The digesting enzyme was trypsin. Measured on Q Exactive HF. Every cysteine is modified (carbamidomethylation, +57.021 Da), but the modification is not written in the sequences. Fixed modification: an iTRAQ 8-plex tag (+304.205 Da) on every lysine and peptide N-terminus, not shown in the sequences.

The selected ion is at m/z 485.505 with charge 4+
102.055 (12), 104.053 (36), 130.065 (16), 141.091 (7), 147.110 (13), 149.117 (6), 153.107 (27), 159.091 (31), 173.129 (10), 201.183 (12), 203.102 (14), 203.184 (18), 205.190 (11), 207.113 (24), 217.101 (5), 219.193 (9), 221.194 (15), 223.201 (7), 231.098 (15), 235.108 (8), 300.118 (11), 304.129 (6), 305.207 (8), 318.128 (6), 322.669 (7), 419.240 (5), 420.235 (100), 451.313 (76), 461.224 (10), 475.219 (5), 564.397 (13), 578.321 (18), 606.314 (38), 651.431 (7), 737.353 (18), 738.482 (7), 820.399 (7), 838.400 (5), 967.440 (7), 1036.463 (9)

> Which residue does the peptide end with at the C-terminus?
The residue is lysine (K).

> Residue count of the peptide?
A total of 11 residues.

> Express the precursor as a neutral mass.
Result 1937.991 Da; calc: (m/z − 1.00728) × 4.

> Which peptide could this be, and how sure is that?
DWMTESFSSLK (confident)

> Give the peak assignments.
102.055 immonium E
104.053 immonium M
159.091 immonium W
207.113 int(SF-28)
235.108 int(SF)
300.118 int(TES-18)
318.128 int(TES)
420.235 b1
451.313 y1
564.397 y2
578.321 a2
606.314 b2
651.431 y3
737.353 b3
838.400 b4
967.440 b5
1036.463 b6-18

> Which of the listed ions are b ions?
b1, b2, b3, b4 and b5.